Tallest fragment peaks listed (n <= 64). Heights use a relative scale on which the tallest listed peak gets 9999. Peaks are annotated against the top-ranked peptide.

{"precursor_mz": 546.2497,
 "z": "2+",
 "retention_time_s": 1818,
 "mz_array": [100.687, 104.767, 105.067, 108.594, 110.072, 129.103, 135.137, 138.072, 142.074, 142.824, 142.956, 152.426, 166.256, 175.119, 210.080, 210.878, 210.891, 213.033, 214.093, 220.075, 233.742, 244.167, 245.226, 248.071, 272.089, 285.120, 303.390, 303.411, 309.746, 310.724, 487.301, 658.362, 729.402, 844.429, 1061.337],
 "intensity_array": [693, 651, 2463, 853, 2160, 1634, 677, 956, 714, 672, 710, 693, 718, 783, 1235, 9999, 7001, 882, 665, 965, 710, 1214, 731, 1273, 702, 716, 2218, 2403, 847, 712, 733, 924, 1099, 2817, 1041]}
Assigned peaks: 244.167 is y2 +PK | 487.301 is y4 +RS | 658.362 is y6 +GN | 729.402 is y7 +A | 844.429 is y8 +D | 248.071 is b2 +SC[Carbamidomethyl] | 129.103 is y1-H2O | 220.075 is a2
Best candidate: SC[Carbamidomethyl]DAGNRSPK [confident, 99%]
Molecular formula: C41H70N16O17S
Calculated mass: 1090.4826 Da
Explained intensity: 20%
Cleavages seen: 5 of 9
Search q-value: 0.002
Protein: Isovaleryl-CoA dehydrogenase, mitochondrial (Ivd, Q9VSL9)
Position in protein: 343-352
Order not shown by the fragments: S1-C2, G5-N6, R7-S8, P9-K10

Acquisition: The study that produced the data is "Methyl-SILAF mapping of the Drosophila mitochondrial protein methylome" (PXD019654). Origin (species): Drosophila melanogaster. Digestion protease: trypsin. Method used for fragmentation: HCD.